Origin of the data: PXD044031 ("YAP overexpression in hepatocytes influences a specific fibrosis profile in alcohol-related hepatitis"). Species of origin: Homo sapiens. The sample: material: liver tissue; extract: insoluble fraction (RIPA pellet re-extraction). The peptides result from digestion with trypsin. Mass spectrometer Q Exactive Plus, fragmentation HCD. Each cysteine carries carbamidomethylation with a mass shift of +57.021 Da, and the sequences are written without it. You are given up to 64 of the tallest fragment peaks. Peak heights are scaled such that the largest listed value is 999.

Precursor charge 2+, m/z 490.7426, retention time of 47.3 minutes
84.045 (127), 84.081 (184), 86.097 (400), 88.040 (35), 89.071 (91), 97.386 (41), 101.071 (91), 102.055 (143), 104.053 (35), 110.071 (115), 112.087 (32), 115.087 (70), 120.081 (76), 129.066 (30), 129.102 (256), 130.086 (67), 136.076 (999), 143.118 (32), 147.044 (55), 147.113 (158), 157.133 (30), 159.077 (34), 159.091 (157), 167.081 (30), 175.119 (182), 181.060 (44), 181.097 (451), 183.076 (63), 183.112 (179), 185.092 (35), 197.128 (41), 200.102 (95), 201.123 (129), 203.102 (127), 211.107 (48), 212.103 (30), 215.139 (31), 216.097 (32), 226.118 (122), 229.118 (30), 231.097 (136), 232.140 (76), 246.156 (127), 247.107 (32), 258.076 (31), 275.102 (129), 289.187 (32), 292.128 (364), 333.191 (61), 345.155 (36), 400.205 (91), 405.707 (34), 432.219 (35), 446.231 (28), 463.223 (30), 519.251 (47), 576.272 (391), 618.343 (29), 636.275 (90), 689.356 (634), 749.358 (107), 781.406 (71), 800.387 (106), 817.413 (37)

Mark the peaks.
| m/z | ion |
|---|---|
| 84.05 | E-H2O immonium |
| 86.10 | L/I immonium |
| 101.07 | Q immonium |
| 102.06 | E immonium |
| 112.09 | R-NH3 immonium |
| 136.08 | Y immonium |
| 175.12 | y(1) |
| 246.16 | y(2) |
| 275.10 | b(2)-NH3 |
| 292.13 | b(2) |
| 400.21 | y(8)-H2O++ |
| 432.22 | y(4) |
| 519.25 | y(5) |
| 576.27 | y(6) |
| 689.36 | y(7) |
| 800.39 | y(8)-NH3 |
| 817.41 | y(8) |

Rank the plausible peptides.
YQLGSGEAR
Match confidence: 99%
Also possible: none close

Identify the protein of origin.
Basement membrane-specific heparan sulfate proteoglycan core protein (HSPG2, P98160), residues 4273 to 4281.